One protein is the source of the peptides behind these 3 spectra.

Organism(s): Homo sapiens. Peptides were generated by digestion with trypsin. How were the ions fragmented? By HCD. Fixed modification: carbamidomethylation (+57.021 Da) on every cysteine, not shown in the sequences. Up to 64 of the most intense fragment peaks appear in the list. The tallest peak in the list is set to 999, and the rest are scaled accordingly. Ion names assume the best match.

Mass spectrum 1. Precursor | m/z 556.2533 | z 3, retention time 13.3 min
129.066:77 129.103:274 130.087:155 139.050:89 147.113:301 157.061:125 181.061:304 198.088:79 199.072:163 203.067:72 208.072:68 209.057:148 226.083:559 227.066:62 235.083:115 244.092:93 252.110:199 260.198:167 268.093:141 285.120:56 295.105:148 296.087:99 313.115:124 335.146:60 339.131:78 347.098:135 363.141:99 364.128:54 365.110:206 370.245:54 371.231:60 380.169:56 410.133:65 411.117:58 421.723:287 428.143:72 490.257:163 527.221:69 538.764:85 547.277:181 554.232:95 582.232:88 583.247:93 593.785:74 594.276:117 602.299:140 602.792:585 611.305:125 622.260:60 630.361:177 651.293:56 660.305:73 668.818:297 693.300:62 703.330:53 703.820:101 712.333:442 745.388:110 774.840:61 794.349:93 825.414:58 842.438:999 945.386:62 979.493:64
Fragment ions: 147.113 (y(1) +K), 260.198 (y(2) +L), 630.361 (y(5) +NQQ), 745.388 (y(6) +D), 842.438 (y(7) +P), 421.723 (y(7)^2), 979.493 (y(8) +H), 490.257 (y(8)^2), 547.277 (y(9)^2 +N), 611.305 (y(10)^2 +Q), 668.818 (y(11)^2 +D), 712.333 (y(12)^2 +S), 244.092 (b(2) +EN), 129.103 (y(1)-H2O), 130.087 (y(1)-NH3), 370.245 (y(3)-H2O), 371.231 (y(3)-NH3), 825.414 (y(7)-NH3), 538.764 (y(9)-NH3^2), 602.299 (y(10)-H2O^2), 602.792 (y(10)-NH3^2), 660.305 (y(11)-NH3^2), 703.330 (y(12)-H2O^2), 703.820 (y(12)-NH3^2), 226.083 (b(2)-H2O), 227.066 (b(2)-NH3), 313.115 (b(3)-H2O), 428.143 (b(4)-H2O), 203.067 (int. SD), 252.110 (int. NH), 380.169 (int. QNH), 583.247 (int. PDNQQ)
Best candidate: ENSDQNHPDNQQLK, secure

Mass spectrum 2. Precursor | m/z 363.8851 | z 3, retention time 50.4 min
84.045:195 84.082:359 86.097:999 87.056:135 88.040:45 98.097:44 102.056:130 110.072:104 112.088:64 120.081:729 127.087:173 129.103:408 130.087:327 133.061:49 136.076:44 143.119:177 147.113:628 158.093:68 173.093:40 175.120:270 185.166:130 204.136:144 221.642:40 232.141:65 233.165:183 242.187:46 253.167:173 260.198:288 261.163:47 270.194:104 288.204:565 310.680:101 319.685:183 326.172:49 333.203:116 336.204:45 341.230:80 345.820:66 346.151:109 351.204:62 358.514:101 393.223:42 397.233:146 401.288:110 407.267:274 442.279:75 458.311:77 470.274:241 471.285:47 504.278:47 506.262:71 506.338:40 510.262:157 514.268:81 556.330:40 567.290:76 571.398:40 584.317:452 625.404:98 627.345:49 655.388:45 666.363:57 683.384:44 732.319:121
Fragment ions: 147.113 (y(1) +K), 260.198 (y(2) +L), 407.267 (y(3) +F), 204.136 (y(3)^2), 506.338 (y(4) +V), 270.194 (b(2) +LR), 341.230 (b(3) +A), 470.274 (b(4) +E), 584.317 (b(5) +N), 683.384 (b(6) +V), 129.103 (y(1)-H2O), 130.087 (y(1)-NH3), 242.187 (y(2)-H2O), 253.167 (b(2)-NH3), 127.087 (b(2)-NH3^2), 567.290 (b(5)-NH3), 666.363 (b(6)-NH3), 442.279 (a(4)), 655.388 (a(6)), 233.165 (int. FL-CO), 261.163 (int. FL), 84.045 (imm E-H2O), 84.082 (imm K-NH3), 86.097 (imm L/I), 87.056 (imm N), 102.056 (imm E), 112.088 (imm R-NH3), 120.081 (imm F)
Best candidate: LRAENVFLK, secure

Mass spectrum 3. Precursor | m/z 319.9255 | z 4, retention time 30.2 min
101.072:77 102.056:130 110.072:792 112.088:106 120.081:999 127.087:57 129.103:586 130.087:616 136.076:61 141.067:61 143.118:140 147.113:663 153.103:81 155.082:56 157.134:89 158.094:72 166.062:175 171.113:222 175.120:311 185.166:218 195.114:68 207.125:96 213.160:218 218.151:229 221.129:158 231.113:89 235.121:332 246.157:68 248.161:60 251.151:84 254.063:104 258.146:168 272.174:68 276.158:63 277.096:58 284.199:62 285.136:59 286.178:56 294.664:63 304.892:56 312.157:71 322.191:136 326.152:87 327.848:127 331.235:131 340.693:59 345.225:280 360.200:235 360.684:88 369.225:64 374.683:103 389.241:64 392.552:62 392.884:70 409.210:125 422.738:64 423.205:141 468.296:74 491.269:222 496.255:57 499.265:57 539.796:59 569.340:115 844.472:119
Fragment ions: 147.113 (y(1) +K), 218.151 (y(2) +A), 331.235 (y(3) +L), 468.296 (y(4) +H), 569.340 (y(5) +T), 844.472 (y(7) +FQ), 422.738 (y(7)^2), 491.269 (y(8)^2 +H), 327.848 (y(8)^3), 539.796 (y(9)^2 +P), 360.200 (y(9)^3), 392.552 (y(10)^3 +P), 294.664 (y(10)^4), 129.103 (y(1)-H2O), 130.087 (y(1)-NH3), 340.693 (y(6)-NH3^2), 171.113 (a(2)), 195.114 (int. PP), 207.125 (int. PH-CO), 235.121 (int. PH), 251.151 (int. HL), 285.136 (int. HF), 322.191 (int. HLA), 101.072 (imm Q), 110.072 (imm H), 120.081 (imm F), 392.884 (y(10)^3 iso1)
Best candidate: TPPHFQTHLAK, secure

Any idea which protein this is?
Kinesin-like protein KIF15 (KIF15, Q9NS87).

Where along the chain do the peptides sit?
TPPHFQTHLAK (1144-1154), ENSDQNHPDNQQLK (1230-1243), LRAENVFLK (1373-1381).

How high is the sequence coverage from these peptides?
Residue count: 34 covered of 1388 total (2%).